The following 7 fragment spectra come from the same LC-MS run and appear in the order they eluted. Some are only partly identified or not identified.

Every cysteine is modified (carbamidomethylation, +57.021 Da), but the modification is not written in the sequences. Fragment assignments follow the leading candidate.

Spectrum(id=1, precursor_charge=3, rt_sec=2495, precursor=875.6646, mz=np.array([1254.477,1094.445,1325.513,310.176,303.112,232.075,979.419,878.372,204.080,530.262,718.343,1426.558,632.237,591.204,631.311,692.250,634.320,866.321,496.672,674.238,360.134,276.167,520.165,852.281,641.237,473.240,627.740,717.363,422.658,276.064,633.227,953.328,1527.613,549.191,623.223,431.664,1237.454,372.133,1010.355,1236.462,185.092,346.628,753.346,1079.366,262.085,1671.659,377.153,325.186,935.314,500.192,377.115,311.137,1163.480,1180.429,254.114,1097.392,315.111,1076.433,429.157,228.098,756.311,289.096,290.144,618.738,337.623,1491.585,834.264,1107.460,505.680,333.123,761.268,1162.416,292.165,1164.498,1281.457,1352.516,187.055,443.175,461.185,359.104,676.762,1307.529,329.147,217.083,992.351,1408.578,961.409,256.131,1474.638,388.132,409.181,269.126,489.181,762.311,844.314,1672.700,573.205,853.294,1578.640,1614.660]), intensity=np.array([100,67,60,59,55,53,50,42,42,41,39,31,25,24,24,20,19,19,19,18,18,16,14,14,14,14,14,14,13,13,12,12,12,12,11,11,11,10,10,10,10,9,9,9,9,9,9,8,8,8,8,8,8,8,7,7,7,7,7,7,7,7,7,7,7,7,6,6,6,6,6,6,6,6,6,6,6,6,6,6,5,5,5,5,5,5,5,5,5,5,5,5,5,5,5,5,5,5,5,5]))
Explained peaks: 310.176: y2; 473.240: y3; 530.262: y4; 631.311: y5; 718.343: y6; 878.372: y7; 979.419: y8; 1094.445: y9; 1254.477: y10; 627.740: y10++; 1325.513: y11; 1426.558: y12; 1527.613: y13; 1671.659: y15; 232.075: b2; 303.112: b3; 360.134: b4; 520.165: b5; 591.204: b6; 692.250: b7; 852.281: b8; 953.328: b9; 1010.355: b10; 1097.392: b11; 292.165: y2-H2O; 961.409: y8-H2O; 1076.433: y9-H2O; 1236.462: y10-H2O; 1237.454: y10-NH3; 618.738: y10-H2O++; 674.238: b7-H2O; 834.264: b8-H2O; 935.314: b9-H2O; 1079.366: b11-H2O; 1180.429: b12-H2O; 1281.457: b13-H2O; 1352.516: b14-H2O; 204.080: a2; 217.083: internal DT; 262.085: internal TC; 276.064: internal CD; 289.096: internal AGC; 315.111: internal CAT-H2O; 333.123: internal CAT; 359.104: internal CDT-H2O; 377.115: internal CDT
First choice: CAAGCATCTGSTTACDTCSTGYYK isolated at M+1
Match confidence: 0.99
Measured neutral mass: 2623.972 Da (M+1 peak)

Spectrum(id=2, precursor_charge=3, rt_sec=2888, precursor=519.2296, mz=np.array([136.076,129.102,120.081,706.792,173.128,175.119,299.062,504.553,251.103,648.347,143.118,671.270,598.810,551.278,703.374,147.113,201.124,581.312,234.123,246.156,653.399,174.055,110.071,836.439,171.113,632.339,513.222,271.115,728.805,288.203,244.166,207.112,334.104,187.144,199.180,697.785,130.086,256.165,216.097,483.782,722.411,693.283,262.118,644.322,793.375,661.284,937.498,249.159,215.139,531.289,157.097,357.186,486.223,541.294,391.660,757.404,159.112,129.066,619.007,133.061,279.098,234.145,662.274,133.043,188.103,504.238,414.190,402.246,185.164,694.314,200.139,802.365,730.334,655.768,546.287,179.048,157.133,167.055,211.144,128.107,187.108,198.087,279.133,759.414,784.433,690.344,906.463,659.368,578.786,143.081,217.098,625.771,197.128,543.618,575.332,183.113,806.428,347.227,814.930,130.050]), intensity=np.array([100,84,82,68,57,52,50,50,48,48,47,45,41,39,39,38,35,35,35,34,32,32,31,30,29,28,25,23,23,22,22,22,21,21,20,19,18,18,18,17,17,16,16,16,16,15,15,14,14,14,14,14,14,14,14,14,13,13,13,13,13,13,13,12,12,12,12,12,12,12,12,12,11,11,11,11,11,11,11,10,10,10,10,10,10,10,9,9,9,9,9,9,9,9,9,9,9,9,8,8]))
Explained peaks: 175.119: y1; 246.156: y2; 188.103: y3++; 504.238: y4; 693.283: y12++; 728.805: y13++; 171.113: b2; 357.186: y3-H2O; 143.118: a2; 133.043: immonium C(cam)
First choice: VASLCGVTPEEEAR with a calcium ion in place of two protons (+37.947 Da) (unlocalised)
Match confidence: 0.40
Could also be: something else (prob. 0.60)
Measured neutral mass: 1554.667 Da

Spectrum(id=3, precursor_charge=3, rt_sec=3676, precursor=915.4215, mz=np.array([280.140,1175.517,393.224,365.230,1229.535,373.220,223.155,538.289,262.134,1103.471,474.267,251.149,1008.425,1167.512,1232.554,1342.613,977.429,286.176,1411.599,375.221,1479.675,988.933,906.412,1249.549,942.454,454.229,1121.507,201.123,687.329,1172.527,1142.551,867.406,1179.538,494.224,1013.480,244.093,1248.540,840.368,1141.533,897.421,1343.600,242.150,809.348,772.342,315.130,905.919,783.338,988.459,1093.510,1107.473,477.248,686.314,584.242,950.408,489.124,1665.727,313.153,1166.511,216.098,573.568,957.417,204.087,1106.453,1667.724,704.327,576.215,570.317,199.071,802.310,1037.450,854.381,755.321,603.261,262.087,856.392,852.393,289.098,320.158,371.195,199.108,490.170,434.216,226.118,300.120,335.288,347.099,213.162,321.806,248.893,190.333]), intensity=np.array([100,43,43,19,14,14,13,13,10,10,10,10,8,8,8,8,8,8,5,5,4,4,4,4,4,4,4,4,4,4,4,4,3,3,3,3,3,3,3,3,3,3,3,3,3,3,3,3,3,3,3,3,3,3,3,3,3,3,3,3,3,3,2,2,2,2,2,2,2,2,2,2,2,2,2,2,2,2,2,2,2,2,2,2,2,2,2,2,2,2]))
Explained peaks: 375.221: y3; 538.289: y4; 1172.527: y10; 1229.535: y11; 1342.613: y12; 1479.675: y13; 1665.727: y15; 1175.517: y21++; 280.140: b3; 393.224: b4; 1166.511: y21-H2O++; 262.134: b3-H2O; 1232.554: b23-NH3++; 365.230: a4; 216.098: internal QD-CO; 223.155: internal HI-CO; 242.150: internal IQ; 244.093: internal QD; 251.149: internal HI; 262.087: internal TC; 315.130: internal QDA; 320.158: internal GVY; 347.099: internal DAC; 454.229: internal PIQD
First choice: AAHIPIQDACEGHLGCGTCGVYLDK isolated at M+2
Match confidence: 0.90
Measured neutral mass: 2743.243 Da (M+2 peak)

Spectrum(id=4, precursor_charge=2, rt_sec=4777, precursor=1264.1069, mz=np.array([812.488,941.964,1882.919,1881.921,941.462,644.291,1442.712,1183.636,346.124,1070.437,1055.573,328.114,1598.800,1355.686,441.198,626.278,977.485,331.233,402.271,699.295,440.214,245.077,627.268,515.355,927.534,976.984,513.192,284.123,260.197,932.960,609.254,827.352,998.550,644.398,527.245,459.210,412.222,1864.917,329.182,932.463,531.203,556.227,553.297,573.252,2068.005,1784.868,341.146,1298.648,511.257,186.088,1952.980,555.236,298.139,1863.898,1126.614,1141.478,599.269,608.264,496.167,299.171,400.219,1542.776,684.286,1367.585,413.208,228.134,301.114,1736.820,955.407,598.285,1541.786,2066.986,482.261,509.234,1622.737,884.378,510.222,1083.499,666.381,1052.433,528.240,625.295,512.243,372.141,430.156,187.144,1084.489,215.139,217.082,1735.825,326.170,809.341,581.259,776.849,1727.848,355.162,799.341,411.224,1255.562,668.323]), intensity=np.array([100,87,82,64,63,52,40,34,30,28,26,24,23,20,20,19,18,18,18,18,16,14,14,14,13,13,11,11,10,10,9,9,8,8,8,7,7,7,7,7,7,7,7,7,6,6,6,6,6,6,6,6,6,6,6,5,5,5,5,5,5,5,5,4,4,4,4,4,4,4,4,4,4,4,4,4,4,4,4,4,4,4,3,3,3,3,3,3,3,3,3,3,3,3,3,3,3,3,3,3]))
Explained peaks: 260.197: y2; 331.233: y3; 402.271: y4; 515.355: y5; 644.398: y6; 812.488: y8; 998.550: y10; 1055.573: y11; 1126.614: y12; 1183.636: y13; 1298.648: y14; 1355.686: y15; 1442.712: y16; 1541.786: y17; 1598.800: y18; 1727.848: y19; 1784.868: y20; 1881.921: y21; 941.462: y21++; 976.984: y22++; 2066.986: y23; 245.077: b2; 346.124: b3; 459.210: b4; 573.252: b5; 644.291: b6; 1083.499: b11; 1863.898: y21-H2O; 932.463: y21-H2O++; 932.960: y21-NH3++; 328.114: b3-H2O; 441.198: b4-H2O; 555.236: b5-H2O; 556.227: b5-NH3; 626.278: b6-H2O; 627.268: b6-NH3; 217.082: a2; 186.088: internal NA; 187.144: internal TI-CO; 215.139: internal TI; 228.134: internal IN; 284.123: internal PGE; 298.139: internal PAE; 299.171: internal INA; 301.114: internal GDGA; 329.182: internal TIN; 341.146: internal PGEG; 355.162: internal APGE; 400.219: internal TINA; 411.224: internal PAEL; 440.214: internal PGEGV; 482.261: internal PAELA; 527.245: internal PGEGVS; 553.297: internal PAELAA; 941.964: y21++ 13C; 977.485: y22++ 13C; 1864.917: y21-H2O 13C; 1882.919: y21 13C; 2068.005: y23 13C
First choice: DETINAPGEGVSGDGAGADPAELAALK isolated at M+2
Match confidence: 0.99
Measured neutral mass: 2526.199 Da (M+2 peak)

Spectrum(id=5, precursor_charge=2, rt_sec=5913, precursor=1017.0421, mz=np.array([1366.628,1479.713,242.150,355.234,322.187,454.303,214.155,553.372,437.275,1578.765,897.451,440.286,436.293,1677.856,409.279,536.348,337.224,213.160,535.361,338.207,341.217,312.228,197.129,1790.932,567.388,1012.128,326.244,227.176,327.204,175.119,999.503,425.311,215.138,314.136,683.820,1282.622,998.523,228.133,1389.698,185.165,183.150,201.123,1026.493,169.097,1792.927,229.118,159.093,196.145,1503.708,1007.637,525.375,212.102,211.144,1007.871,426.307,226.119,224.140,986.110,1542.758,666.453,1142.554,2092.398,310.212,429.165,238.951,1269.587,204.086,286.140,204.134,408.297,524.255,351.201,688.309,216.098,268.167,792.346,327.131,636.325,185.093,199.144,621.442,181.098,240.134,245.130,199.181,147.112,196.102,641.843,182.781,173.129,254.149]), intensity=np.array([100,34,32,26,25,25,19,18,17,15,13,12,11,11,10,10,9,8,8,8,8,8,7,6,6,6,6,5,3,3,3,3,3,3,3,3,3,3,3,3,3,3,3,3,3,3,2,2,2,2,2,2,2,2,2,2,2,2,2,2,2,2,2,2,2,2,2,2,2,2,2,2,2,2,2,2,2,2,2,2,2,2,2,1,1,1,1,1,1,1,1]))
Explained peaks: 175.119: y1; 322.187: y2; 897.451: y7; 1026.493: y8; 1269.587: y10; 1366.628: y11; 683.820: y11++; 1479.713: y12; 1578.765: y13; 1677.856: y14; 1790.932: y15; 242.150: b2; 355.234: b3; 454.303: b4; 553.372: b5; 666.453: b6; 224.140: b2-H2O; 337.224: b3-H2O; 338.207: b3-NH3; 436.293: b4-H2O; 437.275: b4-NH3; 535.361: b5-H2O; 536.348: b5-NH3; 214.155: a2; 426.307: a4; 525.375: a5; 183.150: internal LP-CO; 185.165: internal IV-CO; 199.144: internal VV; 199.181: internal II-CO; 211.144: internal LP; 212.102: internal PN; 213.160: internal IV; 227.176: internal II; 310.212: internal VLP; 312.228: internal IVV; 326.244: internal IIV; 409.279: internal VVLP; 425.311: internal IIVV
First choice: QIIVVLPNEEPIYSDFR isolated at M+1
Match confidence: 0.99
Measured neutral mass: 2032.070 Da (M+1 peak)

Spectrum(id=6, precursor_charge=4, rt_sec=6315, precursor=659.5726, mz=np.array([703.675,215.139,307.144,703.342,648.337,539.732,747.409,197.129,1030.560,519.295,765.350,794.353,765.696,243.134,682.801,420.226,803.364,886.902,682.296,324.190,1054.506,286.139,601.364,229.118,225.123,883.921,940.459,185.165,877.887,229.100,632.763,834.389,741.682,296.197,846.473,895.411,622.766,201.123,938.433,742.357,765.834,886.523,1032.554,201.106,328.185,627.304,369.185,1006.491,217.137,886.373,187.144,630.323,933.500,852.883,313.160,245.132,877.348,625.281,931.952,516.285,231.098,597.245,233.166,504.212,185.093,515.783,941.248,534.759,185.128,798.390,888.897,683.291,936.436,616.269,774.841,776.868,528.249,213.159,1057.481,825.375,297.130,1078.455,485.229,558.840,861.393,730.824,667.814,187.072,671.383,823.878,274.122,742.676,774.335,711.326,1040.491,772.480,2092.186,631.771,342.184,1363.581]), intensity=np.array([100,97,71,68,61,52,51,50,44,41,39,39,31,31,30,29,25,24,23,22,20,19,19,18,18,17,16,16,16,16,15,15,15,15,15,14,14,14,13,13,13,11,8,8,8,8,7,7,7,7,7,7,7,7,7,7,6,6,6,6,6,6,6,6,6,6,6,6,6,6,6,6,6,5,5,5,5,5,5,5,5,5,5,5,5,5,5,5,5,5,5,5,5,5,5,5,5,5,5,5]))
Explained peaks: 307.144: y2; 420.226: y3; 519.295: y4; 648.337: y5; 747.409: y6; 846.473: y7; 933.500: y8; 1030.560: y9; 515.783: y9++; 834.389: y15++; 883.921: y16++; 940.459: y17++; 1054.506: y19++; 243.134: b2; 630.323: y5-H2O; 825.375: y15-H2O++; 931.952: y17-NH3++; 225.123: b2-H2O; 324.190: b3-H2O; 215.139: a2; 286.139: internal VAD; 328.185: internal VVE; 342.184: internal PML; 516.285: y9++ 13C
First choice: EIVADPMLVDQVAADPSVVEVICK with a calcium ion in place of two protons (+37.947 Da); the site is not settled
Match confidence: 0.90
Measured neutral mass: 2634.261 Da

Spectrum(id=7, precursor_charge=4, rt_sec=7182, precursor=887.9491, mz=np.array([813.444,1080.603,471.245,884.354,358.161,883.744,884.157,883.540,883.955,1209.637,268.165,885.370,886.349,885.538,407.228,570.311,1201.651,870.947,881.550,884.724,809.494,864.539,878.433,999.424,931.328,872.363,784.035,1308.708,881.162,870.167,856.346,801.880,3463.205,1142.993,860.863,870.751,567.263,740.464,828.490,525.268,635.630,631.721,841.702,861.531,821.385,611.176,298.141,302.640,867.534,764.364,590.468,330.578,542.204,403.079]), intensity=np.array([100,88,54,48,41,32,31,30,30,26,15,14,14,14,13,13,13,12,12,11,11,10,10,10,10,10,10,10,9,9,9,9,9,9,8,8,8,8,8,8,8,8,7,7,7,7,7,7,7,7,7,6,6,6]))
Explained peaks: 813.444: y7; 407.228: y7++; 1080.603: y10; 1209.637: y11; 1308.708: y12; 358.161: b3; 471.245: b4; 570.311: b5; 268.165: internal PAV; 298.141: internal PAE; 542.204: internal PAEED
First choice: DIELVAQDPLPAEEDTQDIFVEPAVPVEALER isolated at M+1
Match confidence: 0.60
Could also be: something else (prob. 0.40)
Measured neutral mass: 3547.767 Da (M+1 peak)

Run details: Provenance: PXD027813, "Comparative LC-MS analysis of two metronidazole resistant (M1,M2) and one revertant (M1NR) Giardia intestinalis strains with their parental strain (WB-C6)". organism=Giardia lamblia ATCC 50803. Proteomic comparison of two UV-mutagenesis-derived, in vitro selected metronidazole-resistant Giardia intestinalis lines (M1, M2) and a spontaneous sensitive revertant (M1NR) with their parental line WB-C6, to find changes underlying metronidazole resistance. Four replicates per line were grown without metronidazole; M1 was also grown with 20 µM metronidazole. Trophozoites grown to 80% confluence in TYI-S-33, PBS-washed pellets lysed in octyl glucopyranoside/6 M urea, reduced, alkylated, on-filter trypsin digest; label-free 150 min C18 reversed-phase gradient on Q Exactive Plus Orbitrap. Sample details: material: trophozoite cells; medium: TYI-S-33; strain: WB-C6; genotype: parental, metronidazole sensitive. Digestion of the proteins employed trypsin. Recorded with HCD fragmentation (instrument: Q Exactive Plus).